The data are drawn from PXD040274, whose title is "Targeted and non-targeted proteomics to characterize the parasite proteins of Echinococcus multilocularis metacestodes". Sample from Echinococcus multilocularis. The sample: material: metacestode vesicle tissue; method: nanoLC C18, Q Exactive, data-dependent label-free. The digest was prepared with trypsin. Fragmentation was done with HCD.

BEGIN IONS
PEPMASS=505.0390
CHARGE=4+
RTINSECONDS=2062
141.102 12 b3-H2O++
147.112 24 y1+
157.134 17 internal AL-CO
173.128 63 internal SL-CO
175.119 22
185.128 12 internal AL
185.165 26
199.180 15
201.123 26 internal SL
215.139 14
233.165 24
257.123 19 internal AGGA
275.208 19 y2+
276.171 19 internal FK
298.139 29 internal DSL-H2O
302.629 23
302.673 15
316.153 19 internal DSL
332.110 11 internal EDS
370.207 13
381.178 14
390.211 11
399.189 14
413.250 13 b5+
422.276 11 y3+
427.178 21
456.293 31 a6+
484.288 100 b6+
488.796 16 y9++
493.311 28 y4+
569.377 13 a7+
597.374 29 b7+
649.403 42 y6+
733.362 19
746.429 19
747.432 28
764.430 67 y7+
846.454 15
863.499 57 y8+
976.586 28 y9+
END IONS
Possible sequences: {"KVAGGALEDSLLVDGVAFKK": "almost certain, 99%"}
Modifications: none; Elemental formula: C91H153N23O28; Calculated mass: 2016.1255 Da; Mass error: +0.7 ppm; Intensity explained: 71%; From protein: T-complex protein 1 subunit eta (EmuJ_000576700, A0A068Y841); Species: Echinococcus multilocularis; Neutral mass: 2016.127 Da; Residues the ladder does not order: K1-G5, E8-L11, G15-V16